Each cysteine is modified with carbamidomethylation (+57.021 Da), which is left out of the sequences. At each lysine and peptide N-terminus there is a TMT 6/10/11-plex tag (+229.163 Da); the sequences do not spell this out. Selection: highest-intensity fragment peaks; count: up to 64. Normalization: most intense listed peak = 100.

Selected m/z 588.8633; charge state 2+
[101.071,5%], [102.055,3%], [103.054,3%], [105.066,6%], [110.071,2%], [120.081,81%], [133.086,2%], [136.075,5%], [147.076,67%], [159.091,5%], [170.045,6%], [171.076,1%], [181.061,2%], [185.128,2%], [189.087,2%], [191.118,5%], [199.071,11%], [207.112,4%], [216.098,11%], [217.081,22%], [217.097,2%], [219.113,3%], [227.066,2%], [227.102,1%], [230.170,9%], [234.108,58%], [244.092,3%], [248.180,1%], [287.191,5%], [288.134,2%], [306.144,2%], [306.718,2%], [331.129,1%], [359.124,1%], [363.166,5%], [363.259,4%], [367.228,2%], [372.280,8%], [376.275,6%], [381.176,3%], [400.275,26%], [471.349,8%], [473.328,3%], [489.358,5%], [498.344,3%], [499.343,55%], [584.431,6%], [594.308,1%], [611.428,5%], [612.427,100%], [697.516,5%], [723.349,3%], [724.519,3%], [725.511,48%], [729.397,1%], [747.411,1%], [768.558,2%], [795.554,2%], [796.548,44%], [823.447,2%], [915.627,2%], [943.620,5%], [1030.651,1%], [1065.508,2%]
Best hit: GLVLIAFSQ 99%
Modifications: only the fixed ones; Theoretical neutral mass: 1175.7117 Da; Cleavages seen: 8 of 8; Taxon: Bos taurus; Neutral mass: 1175.712 Da
Assignments:
147.076 → y(1)
234.108 → y(2)
381.176 → y(3)
287.191 → b(1)
400.275 → b(2)
499.343 → b(3)
612.427 → b(4)
725.511 → b(5)
796.548 → b(6)
943.620 → b(7)
1030.651 → b(8)
216.098 → y(2)-H2O
217.081 → y(2)-NH3
363.166 → y(3)-H2O
372.280 → a(2)
471.349 → a(3)
584.431 → a(4)
697.516 → a(5)
768.558 → a(6)
915.627 → a(7)
185.128 → int(IA)
191.118 → int(AF-CO)
219.113 → int(AF)
288.134 → int(AFS-H2O)
306.144 → int(AFS)
101.071 → immonium Q
120.081 → immonium F
230.170 → cleaved tag

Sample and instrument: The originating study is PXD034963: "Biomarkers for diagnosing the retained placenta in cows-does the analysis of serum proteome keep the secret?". Species sampled: Bos taurus. Experimental condition: material: serum; time: 12-24 h after calving; mixed groups: retained placenta and physiologic puerperium samples plus pooled internal standard. Digested with trypsin. Measured on Q Exactive.